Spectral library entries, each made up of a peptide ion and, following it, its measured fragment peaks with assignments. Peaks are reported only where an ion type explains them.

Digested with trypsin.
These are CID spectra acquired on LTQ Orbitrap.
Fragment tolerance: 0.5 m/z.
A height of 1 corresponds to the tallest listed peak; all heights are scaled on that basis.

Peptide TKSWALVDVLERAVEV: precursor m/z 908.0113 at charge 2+
299.02 [0.021] "b3-18"
484.89 [0.041] "b4-18"
735.47 [0.412] "b13^2"
768.38 [0.028] "b7-18"
784.75 [1.000] "b14^2"
786.05 [0.075] "b7"
815.26 [0.049] "y7"
849.73 [0.086] "b15^2"
873.28 [0.044] "a8"
1029.42 [0.130] "y9"
1113.40 [0.038] "b10"
1241.47 [0.139] "y11"
1312.52 [0.084] "y12"
1568.54 [0.085] "b14 or y14-17"
Est. probability: 0.99

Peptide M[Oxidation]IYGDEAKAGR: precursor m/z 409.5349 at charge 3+
232.91 [0.160] "a2"
251.75 [0.077] "y5^2"
260.84 [0.081] "b2"
307.20 [0.032] "y6-18^2"
316.24 [0.050] "y6^2"
402.14 [0.206] "y8^2"
424.10 [0.032] "b3"
483.84 [1.000] "y9^2"
540.24 [0.089] "y10^2"
595.99 [0.015] "b5"
725.06 [0.015] "b6"
Est. probability: 0.99

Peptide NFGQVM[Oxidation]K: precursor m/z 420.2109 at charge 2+
233.99 [0.306] "a2"
363.16 [0.124] "y6^2"
376.12 [0.024] "y3-17"
392.87 [0.035] "y3"
410.78 [0.225] "p-18^2"
521.24 [0.028] "y4"
546.10 [0.022] "b5"
578.11 [1.000] "y5"
676.07 [0.037] "b6-17"
693.03 [0.050] "b6"
Est. probability: 0.99